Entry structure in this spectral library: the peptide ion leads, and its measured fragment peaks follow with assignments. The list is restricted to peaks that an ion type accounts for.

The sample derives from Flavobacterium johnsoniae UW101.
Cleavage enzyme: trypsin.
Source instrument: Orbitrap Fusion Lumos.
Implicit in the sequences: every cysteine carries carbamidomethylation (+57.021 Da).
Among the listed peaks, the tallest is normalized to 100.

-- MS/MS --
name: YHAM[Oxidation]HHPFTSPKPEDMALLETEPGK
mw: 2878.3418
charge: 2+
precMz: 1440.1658
|Peak m/z|Int.|assignment|
|:-:|:-:|:-:|
|204.133|12.2|y2|
|301.128|20.7|b2|
|301.185|100.0|y3|
|342.128|14.4|int(PED)|
|372.165|21.5|b3|
|412.216|12.9|y4-H2O|
|455.204|9.0|b4-CH4SO|
|519.200|7.9|b4|
|531.274|16.0|y5|
|544.202|12.7|int(PEDMA)|
|592.259|17.3|b5-CH4SO|
|628.262|12.2|a5|
|656.257|21.3|b5|
|657.288|13.3|int(PEDMAL)|
|660.317|16.1|y6|
|729.317|65.8|b6-CH4SO|
|765.321|26.0|a6|
|773.396|19.3|y7|
|793.315|61.9|b6|
|886.482|8.5|y8|
|1044.008|10.2|y19++|
|1088.555|13.3|y10|
|1110.528|10.1|b19++|
|1120.474|9.8|b9-H2O|
|1161.513|14.6|b10-CH4SO|
|1172.550|8.4|y21-NH3++|
|1386.658|10.6|b12-CH4SO|
|1408.169|21.1|p-CH4SO++|
|1429.677|17.0|y13|
|1450.652|9.7|b12|
|1654.815|9.6|y15|
|1727.787|10.7|b15-CH4SO|
Confidence in the match: very strong

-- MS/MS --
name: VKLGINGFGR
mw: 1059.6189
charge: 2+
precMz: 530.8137
|Peak m/z|Int.|assignment|
|:-:|:-:|:-:|
|120.080|3.5|immonium F|
|175.118|5.2|y1|
|211.142|1.8|b2-NH3|
|228.169|13.3|b2|
|323.242|3.5|b3-H2O|
|341.253|8.0|b3|
|379.206|1.4|y3|
|412.290|1.3|int(KLGI)|
|436.228|4.1|y4|
|472.766|2.1|y9-NH3++|
|481.280|16.3|y9++|
|533.244|2.1|y5-NH3|
|550.270|15.1|y5|
|663.353|7.4|y6|
|703.351|2.4|y7-NH3|
|720.374|59.7|y7|
|816.436|3.5|y8-NH3|
|833.458|100.0|y8|
|961.554|3.0|y9|
Confidence in the match: very strong

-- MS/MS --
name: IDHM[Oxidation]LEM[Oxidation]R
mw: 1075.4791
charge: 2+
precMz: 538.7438
|Peak m/z|Int.|assignment|
|:-:|:-:|:-:|
|110.070|34.4|immonium H|
|175.118|16.7|y1|
|201.122|8.8|a2|
|229.117|7.4|b2|
|258.154|30.7|y2-CH4SO|
|322.153|11.2|y2|
|338.183|3.9|a3|
|348.166|8.9|b3-H2O|
|366.175|29.9|b3|
|387.197|9.7|y3-CH4SO|
|392.690|100.0|y6-CH4SO++|
|424.689|46.2|y6++|
|449.212|6.1|b4-CH4SO|
|450.203|38.6|y7-CH4SO++|
|451.197|9.0|y3|
|473.197|6.4|y7-H2O++|
|482.202|20.9|y7++|
|500.280|36.4|y4-CH4SO|
|506.745|38.1|p-CH4SO++|
|513.210|9.6|b4|
|529.740|6.8|p-H2O++|
|564.277|23.5|y4|
|647.315|54.0|y5-CH4SO|
|711.312|20.3|y5|
|784.373|14.7|y6-CH4SO|
|899.394|6.8|y7-CH4SO|
Confidence in the match: very strong

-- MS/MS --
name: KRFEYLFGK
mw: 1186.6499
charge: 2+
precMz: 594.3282
|Peak m/z|Int.|assignment|
|:-:|:-:|:-:|
|120.080|45.1|immonium F|
|129.101|58.1|y1-H2O|
|130.085|23.4|y1-NH3|
|136.075|12.4|immonium Y|
|147.112|39.5|y1|
|186.123|27.0|y2-H2O|
|187.107|6.6|y2-NH3|
|204.133|100.0|y2|
|205.097|3.5|int(FG)|
|268.175|7.9|b2-NH3|
|285.202|6.9|b2|
|351.201|54.6|y3|
|362.690|3.6|b5++|
|419.233|9.4|b6++|
|464.284|6.4|y4|
|492.767|3.9|b7++|
|530.283|4.8|y8++|
|533.315|5.5|a4|
|561.311|21.9|b4|
|585.324|6.9|p-H2O++|
|585.818|14.3|p-NH3++|
|627.348|4.1|y5|
|696.378|12.0|a5|
|707.345|4.4|b5-NH3|
|724.373|30.8|b5|
|809.462|62.0|a6|
|820.430|9.2|b6-NH3|
|837.456|85.5|b6|
|903.455|5.8|y7|
|956.529|63.5|a7|
|967.500|4.7|b7-NH3|
|984.523|66.9|b7|
|1013.549|13.8|a8|
|1024.529|4.1|b8-NH3|
|1041.544|38.3|b8|
|1059.556|26.4|y8|
Confidence in the match: very strong

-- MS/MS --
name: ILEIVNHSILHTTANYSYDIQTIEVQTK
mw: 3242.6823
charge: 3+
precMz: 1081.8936
|Peak m/z|Int.|assignment|
|:-:|:-:|:-:|
|199.179|74.4|a2|
|213.158|19.8|int(IV)|
|215.138|24.8|int(TI)|
|227.174|80.6|b2|
|228.133|14.6|int(VQ)|
|243.133|46.6|int(LE)|
|248.159|41.3|y2|
|356.216|100.0|b3|
|357.175|16.9|int(DIQ)|
|358.207|41.7|y3-H2O|
|359.190|25.5|y3-NH3|
|366.128|19.3|int(SYD)|
|376.217|36.3|y3|
|443.248|14.2|int(TIEV)|
|458.224|16.9|int(DIQT)|
|469.299|20.6|b4|
|475.284|51.1|y4|
|604.327|36.2|y5|
|717.409|18.6|y6|
|727.409|14.8|b13-H2O++|
|818.456|19.6|y7|
|819.460|21.6|b7|
|888.488|34.0|b8-H2O|
|906.494|35.4|b8|
|946.513|33.7|y8|
|1001.578|18.5|b9-H2O|
|1019.581|33.1|b9|
|1059.603|18.2|y9|
|1093.046|36.4|b19++|
|1093.541|58.6|b19++ iso1|
|1132.665|64.2|b10|
|1174.623|28.2|y10|
|1424.716|32.0|y12|
Confidence in the match: very strong

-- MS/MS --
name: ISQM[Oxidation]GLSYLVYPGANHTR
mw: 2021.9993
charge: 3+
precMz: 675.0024
|Peak m/z|Int.|assignment|
|:-:|:-:|:-:|
|173.127|2.3|a2|
|175.118|5.2|y1|
|205.063|1.8|int(M[Oxidation]G)|
|223.106|2.3|int(SY-CO)|
|251.102|1.8|int(SY)|
|276.165|3.1|y2|
|318.146|3.4|int(M[Oxidation]GL)|
|328.165|3.4|y6++|
|340.159|2.1|int(PGAN)|
|346.173|1.8|int(LSY-H2O)|
|364.183|4.2|int(LSY)|
|367.686|2.4|y7-H2O++|
|376.691|27.8|y7++|
|413.222|2.4|y3|
|458.222|4.4|y8++|
|477.217|2.2|int(PGANH)|
|515.224|4.5|b5-H2O|
|527.268|2.2|y4|
|533.235|5.8|b5|
|578.263|1.9|int(PGANHT)|
|598.302|5.4|y5|
|655.322|21.4|y6|
|715.337|4.7|b7-H2O|
|733.350|2.6|b7|
|735.348|9.4|y7-NH3|
|752.374|100.0|y7|
|868.416|2.1|a8|
|878.402|5.3|b8-H2O|
|896.411|7.6|b8|
|915.435|36.4|y8|
|991.487|3.3|b9-H2O|
|1009.494|4.5|b9|
|1014.503|12.5|y9|
|1108.562|2.2|b10|
|1127.591|1.9|y10|
|1290.651|2.6|y11|
|1377.683|4.0|y12|
Confidence in the match: very strong